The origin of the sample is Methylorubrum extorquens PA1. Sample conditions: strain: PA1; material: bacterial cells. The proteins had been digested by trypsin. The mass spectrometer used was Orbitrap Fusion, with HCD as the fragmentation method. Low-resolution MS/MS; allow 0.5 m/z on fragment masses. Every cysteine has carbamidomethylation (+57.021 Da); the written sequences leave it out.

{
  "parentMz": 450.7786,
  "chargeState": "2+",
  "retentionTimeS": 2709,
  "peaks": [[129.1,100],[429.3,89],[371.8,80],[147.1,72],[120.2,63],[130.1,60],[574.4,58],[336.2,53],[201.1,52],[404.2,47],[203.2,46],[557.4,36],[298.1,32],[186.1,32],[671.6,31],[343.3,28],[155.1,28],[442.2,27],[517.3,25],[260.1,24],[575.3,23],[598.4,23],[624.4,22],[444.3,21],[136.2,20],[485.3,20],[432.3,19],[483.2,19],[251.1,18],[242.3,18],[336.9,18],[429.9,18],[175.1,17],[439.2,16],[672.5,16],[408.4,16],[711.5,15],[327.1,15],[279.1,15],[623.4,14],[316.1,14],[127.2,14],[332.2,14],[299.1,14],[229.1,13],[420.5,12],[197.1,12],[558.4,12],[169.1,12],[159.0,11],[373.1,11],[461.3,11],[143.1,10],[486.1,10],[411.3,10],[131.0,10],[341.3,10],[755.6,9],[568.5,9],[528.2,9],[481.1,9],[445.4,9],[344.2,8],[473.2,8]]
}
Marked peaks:
y1-H2O	129.1
y1	147.1
b1	159.0
y2	260.1
a3	316.1
b3-NH3	327.1
y7(2+)	371.8
y3	373.1
b4-H2O	439.2
y4	444.3
y4 isotope	445.4
b5	528.2
y5	557.4
y5 isotope	558.4
b6-H2O	623.4
Suggested sequence: [Carbamyl]-DGKLAILK - 0.85
Modifications: carbamylation on the N-terminus; Chemical formula: C40H73N11O12; Calculated monoisotopic mass: 899.5440 Da; Precursor mass error: -1.5 ppm; Backbone bonds with an ion: 6 of 7; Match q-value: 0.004; From protein: Superoxide dismutase (sodB, A0A1S1P2J3); Protein's organism: Methylorubrum extorquens; Residues the ladder does not order: G2-K3